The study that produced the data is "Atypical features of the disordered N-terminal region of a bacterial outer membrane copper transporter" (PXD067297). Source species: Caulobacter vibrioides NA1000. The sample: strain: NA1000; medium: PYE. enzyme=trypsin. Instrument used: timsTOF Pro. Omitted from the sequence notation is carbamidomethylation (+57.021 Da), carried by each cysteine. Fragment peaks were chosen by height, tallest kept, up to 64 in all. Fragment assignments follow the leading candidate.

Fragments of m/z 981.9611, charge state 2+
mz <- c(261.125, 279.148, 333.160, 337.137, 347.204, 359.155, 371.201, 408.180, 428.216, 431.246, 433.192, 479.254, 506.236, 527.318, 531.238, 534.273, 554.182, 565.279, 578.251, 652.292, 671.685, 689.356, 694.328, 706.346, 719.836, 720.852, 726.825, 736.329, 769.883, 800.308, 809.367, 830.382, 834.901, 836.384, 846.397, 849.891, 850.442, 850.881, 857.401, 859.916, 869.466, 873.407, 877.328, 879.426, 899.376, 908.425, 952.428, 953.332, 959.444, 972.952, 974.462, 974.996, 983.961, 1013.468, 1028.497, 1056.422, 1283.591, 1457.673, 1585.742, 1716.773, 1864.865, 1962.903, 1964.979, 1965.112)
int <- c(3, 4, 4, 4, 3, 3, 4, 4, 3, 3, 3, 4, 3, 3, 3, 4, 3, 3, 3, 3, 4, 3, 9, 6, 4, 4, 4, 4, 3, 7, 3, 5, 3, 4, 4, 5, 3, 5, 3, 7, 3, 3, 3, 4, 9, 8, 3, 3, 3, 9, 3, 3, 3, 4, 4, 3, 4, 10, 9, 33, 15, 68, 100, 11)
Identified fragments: y4 433.19, y7 800.31, y8 899.38, y14 1457.67, y16 1585.74, b5 506.24, b7 694.33, b16^2 830.38, b17 1716.77, b18^2 908.43, b17-H2O^2 849.89, p-H2O^2 972.95, p 1962.90
Assignment: VFMGASTGSLLVHDDEGVE
Confidence: 99%
PTMs: none
Calculated monoisotopic mass: 1961.9041 Da
Explained intensity: 37%
Cleavages seen: 9 of 18
Protein match: Dihydroorotase (CCNA_00392, A0A0H3C5S1)
Taxon: Caulobacter vibrioides
Termini: one end was not made by the enzyme